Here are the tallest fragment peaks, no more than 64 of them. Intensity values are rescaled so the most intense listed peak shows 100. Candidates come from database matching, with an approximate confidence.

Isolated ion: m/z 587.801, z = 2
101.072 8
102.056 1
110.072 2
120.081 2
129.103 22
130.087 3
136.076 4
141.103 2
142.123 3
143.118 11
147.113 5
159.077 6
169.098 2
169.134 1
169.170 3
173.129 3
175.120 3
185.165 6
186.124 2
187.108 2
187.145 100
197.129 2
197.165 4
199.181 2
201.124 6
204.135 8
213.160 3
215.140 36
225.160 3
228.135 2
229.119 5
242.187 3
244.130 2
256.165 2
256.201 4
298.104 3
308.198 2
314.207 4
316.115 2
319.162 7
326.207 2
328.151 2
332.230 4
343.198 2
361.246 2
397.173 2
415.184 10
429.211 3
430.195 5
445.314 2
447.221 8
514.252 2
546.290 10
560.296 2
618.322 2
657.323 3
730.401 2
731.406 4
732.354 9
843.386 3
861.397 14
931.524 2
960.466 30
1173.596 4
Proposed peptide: TIVEE(cam)VQDGK (confidence 75%); TIVE(cam)EVQDGK (confidence 15%)
These differ only in where the modification sits.
Labelled peaks (top candidate): 187.145 is a2 | 215.140 is b2 | 960.466 is y8 | 129.103 is y1-H2O | 861.397 is y7 | 415.184 is int VEE(cam) | 546.290 is y5 | 732.354 is y6 | 447.221 is y4 | 204.135 is y2 | 101.072 is Imm-Q | 319.162 is y3 | 201.124 is int VE-CO | 185.165 is int IV-CO | 147.113 is y1 | 430.195 is y4-NH3 | 229.119 is int VE | 314.207 is b3 | 843.386 is y7-H2O | 298.104 is int EE(cam)-H2O | 429.211 is y4-H2O | 213.160 is int IV | 130.087 is y1-NH3 | 514.252 is int VEE(cam)V | 228.135 is int VQ | 316.115 is int EE(cam) | 186.124 is y2-H2O | 397.173 is int VEE(cam)-H2O | 187.108 is y2-NH3 | 197.129 is b2-H2O | 102.056 is Imm-E

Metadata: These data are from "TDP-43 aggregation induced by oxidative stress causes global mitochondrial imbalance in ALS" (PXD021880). Sample origin: Mus musculus. The peptides result from digestion with trypsin. MS instrument: Q Exactive HF. Processing: isotope clusters collapsed and converted to charge 1; other peaks left as measured.